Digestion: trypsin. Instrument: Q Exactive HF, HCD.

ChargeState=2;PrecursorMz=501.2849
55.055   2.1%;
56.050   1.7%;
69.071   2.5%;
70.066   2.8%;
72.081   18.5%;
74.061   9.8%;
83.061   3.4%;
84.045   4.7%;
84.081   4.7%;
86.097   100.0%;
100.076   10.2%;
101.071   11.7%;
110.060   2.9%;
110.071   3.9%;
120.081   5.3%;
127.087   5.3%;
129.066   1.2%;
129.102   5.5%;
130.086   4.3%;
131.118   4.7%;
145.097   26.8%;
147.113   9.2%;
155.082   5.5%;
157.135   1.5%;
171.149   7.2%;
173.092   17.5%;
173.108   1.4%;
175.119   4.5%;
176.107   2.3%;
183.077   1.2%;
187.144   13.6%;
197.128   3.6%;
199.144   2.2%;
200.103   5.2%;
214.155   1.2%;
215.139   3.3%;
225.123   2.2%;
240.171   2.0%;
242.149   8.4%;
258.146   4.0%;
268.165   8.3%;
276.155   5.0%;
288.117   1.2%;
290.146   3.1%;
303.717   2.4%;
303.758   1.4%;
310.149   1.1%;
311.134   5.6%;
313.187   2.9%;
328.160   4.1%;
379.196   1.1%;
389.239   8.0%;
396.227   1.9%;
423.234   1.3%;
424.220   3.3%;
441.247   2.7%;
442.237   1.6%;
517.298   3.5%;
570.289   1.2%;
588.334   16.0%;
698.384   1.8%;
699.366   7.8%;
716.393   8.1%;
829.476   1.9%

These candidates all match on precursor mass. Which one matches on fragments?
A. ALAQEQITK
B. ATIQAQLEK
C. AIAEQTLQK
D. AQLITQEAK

Choice B (ATIQAQLEK).

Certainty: almost certain, 99%
Fragment ions: 74.061 imm(T), 84.045 imm(E-H2O), 84.081 imm(K-NH3), 86.097 imm(L/I), 101.071 imm(Q), 129.102 y1-H2O, 130.086 y1-NH3, 145.097 a2, 147.113 y1, 155.082 b2-H2O, 173.092 b2, 187.144 internal TI-CO, 197.128 internal TI-H2O, 200.103 internal QA, 214.155 internal IQ-CO, 215.139 internal TI, 242.149 internal IQ, 258.146 y2-H2O, 268.165 b3-H2O, 276.155 y2, 313.187 internal IQA, 328.160 internal QAQ, 389.239 y3, 396.227 b4-H2O, 441.247 internal IQAQ, 517.298 y4, 588.334 y5, 698.384 y6-H2O, 699.366 y6-NH3, 716.393 y6, 829.476 y7